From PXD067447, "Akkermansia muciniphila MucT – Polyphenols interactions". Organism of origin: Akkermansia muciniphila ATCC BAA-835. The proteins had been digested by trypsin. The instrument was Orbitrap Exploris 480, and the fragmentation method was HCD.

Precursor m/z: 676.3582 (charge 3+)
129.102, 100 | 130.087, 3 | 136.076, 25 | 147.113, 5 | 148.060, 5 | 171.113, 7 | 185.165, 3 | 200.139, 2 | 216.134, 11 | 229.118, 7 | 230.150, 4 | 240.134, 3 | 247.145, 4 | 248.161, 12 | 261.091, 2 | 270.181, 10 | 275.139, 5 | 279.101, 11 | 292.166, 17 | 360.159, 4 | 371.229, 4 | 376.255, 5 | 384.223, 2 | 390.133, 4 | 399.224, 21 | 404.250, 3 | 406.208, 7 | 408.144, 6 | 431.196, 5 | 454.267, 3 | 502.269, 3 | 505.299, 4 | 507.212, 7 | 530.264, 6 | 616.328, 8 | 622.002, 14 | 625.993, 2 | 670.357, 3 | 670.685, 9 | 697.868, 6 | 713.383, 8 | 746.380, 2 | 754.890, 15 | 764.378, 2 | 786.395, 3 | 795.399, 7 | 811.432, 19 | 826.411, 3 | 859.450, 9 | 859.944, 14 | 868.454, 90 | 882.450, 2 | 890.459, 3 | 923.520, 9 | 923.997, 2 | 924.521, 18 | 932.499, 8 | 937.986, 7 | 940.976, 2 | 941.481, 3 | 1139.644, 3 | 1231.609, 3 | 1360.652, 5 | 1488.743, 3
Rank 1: YKNLNGLRGEFTEEKTK [99%]
Modifications: none | Monoisotopic mass: 2026.0484 Da | Precursor error: +2.2 ppm | Explained intensity: 68% | Protein: Uncharacterized protein (Amuc_1229, B2URG9) | Neutral mass: 2026.053 Da
Matched peaks: y1-H2O = 129.102, y15^2 = 868.454, Y immonium = 136.076, y14^2 = 811.432, b2 = 292.166, y13^2 = 754.890, y15-NH3^2 = 859.944, y16^3 = 622.002, y2 = 248.161, parent-NH3^3 = 670.685, y15-H2O^2 = 859.450, y5-H2O = 616.328, y16^2 = 932.499, int EFTE = 507.212, int GL = 171.113, b3 = 406.208, y12^2 = 697.868, y1 = 147.113, b2-NH3 = 275.139, y3 = 376.255, y4 = 505.299, y2-H2O = 230.150, parent-H2O^3 = 670.357, b4-NH3 = 502.269, b16^2 M+1 = 941.481, y1-NH3 = 130.087, b14^2 = 826.411, b15^2 = 890.459, y7 = 882.450, b16^2 = 940.976, y13-NH3^2 = 746.380